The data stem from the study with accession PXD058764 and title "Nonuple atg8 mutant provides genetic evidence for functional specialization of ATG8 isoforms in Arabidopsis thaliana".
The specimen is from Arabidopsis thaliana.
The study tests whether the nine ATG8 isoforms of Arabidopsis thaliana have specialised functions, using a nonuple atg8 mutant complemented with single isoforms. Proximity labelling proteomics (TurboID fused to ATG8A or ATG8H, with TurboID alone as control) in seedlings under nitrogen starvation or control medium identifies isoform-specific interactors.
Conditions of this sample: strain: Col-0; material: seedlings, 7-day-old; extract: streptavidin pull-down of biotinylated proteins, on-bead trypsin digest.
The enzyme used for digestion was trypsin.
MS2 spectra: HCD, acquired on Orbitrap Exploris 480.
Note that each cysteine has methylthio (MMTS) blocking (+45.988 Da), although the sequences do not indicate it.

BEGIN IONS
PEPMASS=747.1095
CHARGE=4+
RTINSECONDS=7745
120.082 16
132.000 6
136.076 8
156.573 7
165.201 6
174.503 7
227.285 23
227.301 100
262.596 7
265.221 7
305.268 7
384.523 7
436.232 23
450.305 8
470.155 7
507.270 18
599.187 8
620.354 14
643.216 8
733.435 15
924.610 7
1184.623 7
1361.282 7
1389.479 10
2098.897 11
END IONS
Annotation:
| m/z | ion |
|---|---|
| 436.232 | y4 |
| 507.270 | y5 |
| 620.354 | y6 |
| 733.435 | y7 |
| 120.082 | imm F |
| 136.076 | imm Y |
Putative peptide: IAAFVPNDGCLNYIEENDEVLIAGFGR
Certainty: tentative